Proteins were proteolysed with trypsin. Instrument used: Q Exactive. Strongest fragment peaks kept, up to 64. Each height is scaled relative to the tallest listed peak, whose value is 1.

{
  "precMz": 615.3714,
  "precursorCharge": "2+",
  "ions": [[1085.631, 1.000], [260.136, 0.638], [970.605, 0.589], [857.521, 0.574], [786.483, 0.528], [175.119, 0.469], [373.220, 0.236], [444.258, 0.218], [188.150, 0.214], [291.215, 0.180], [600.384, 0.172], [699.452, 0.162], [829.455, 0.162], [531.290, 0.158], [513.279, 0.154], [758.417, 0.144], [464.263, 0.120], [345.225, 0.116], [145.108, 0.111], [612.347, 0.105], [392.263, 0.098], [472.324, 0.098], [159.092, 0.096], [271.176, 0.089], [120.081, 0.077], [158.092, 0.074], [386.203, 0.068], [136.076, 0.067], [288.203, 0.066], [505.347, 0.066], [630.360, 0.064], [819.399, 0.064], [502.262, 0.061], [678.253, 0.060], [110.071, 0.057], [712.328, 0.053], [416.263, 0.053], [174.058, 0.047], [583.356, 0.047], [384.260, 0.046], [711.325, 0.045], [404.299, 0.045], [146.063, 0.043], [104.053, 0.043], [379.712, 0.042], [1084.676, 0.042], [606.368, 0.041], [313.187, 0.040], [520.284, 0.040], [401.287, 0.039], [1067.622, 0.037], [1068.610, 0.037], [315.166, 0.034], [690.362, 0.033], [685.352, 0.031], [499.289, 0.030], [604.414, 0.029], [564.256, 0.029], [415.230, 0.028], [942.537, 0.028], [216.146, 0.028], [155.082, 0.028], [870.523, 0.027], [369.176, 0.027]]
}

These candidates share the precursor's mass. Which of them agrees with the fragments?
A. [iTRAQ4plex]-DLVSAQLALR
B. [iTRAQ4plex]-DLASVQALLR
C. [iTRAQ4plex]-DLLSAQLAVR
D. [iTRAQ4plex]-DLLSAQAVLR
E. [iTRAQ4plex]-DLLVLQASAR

The peptide is [iTRAQ4plex]-DLASVQALLR (B). Matched b and y ions by option: 11 for A, 17 for B, 6 for C, 7 for D and 5 for E.

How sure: secure, 99%
Assignments: 145.11 cleaved tag, 158.09 y1-NH3, 175.12 y1, 260.14 b1, 271.18 y2-NH3, 288.20 y2, 313.19 int QAL, 315.17 int SVQ, 345.23 a2, 373.22 b2, 384.26 y3-NH3, 386.20 int ASVQ, 401.29 y3, 416.26 a3, 444.26 b3, 472.32 y4, 513.28 b4-H2O, 531.29 b4, 583.36 y5-NH3, 600.38 y5, 606.37 precursor-H2O++, 612.35 b5-H2O, 630.36 b5, 699.45 y6, 758.42 b6, 786.48 y7, 829.46 b7, 857.52 y8, 942.54 b8, 970.61 y9